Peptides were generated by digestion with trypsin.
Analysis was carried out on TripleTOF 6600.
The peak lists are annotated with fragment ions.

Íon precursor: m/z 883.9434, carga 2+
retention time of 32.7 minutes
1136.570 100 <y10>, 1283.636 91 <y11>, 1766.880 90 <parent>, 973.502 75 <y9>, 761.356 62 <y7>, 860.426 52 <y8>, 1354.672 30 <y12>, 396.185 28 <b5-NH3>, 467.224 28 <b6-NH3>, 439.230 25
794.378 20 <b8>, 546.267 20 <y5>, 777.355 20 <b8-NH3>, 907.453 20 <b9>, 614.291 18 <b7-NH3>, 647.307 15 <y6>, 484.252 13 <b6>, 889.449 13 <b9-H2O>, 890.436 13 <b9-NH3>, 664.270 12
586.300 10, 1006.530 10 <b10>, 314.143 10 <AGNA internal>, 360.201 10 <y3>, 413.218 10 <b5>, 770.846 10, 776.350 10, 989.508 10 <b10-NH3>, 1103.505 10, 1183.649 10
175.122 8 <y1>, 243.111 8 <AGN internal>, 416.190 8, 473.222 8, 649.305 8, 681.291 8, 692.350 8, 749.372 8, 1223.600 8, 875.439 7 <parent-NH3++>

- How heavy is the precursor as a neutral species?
  1765.872 Da, calculated as (m/z − 1.00728) × 2.

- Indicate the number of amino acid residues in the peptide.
  Length: 17 residues.

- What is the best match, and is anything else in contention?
  IGAGNAFYLVNTGEGQR
Posterior probability: 99%

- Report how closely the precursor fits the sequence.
  Calculated m/z: 883.9446; error: -1.4 ppm.

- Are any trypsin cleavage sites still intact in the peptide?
  It has none.

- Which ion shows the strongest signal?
  That peak, m/z 1136.570, is y10: the last 10 residues (YLVNTGEGQR), charge 1+.

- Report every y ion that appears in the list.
  y1, y3, y5, y6, y7, y8, y9, y10, y11 and y12.